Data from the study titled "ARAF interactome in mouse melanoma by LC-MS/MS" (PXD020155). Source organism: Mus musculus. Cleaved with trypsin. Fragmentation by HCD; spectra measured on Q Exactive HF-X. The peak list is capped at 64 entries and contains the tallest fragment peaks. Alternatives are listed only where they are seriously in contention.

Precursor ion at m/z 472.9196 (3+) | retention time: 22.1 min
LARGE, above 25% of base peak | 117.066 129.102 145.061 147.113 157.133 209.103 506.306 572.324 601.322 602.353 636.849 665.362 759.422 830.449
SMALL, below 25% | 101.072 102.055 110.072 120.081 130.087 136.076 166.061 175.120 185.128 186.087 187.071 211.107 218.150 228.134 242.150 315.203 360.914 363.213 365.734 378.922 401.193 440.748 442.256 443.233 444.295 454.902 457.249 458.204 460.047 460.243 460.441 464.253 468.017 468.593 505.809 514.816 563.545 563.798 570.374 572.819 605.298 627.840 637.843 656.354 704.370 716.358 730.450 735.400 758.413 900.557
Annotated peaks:
* 101.072 = Imm-Q
* 102.055 = Imm-E
* 117.066 = a(2)
* 129.102 = y(1)-H2O
* 130.087 = y(1)-NH3
* 145.061 = b(2)
* 147.113 = y(1)
* 365.734 = y(6)++
* 505.809 = y(9)-H2O++
* 506.306 = y(9)-NH3++
* 514.816 = y(9)++
* 572.324 = y(10)++
* 602.353 = y(5)
* 627.840 = y(11)-H2O++
* 636.849 = y(11)++
* 656.354 = y(12)-H2O++
* 665.362 = y(12)++
* 730.450 = y(6)
* 900.557 = y(8)
Peptide call: SGEDQGIKGRIEK
Est. probability: 99%
Monoisotopic mass: 1415.7369 Da; Precursor mass error: +0.1 ppm; Intensity explained: 45%; Bond coverage: 8 of 12; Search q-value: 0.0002; Source protein: Death-inducer obliterator 1 (Dido1, Q8C9B9); Observed mass: 1415.737 Da; Order not fixed by the main ion series: G6-I7, G9-E12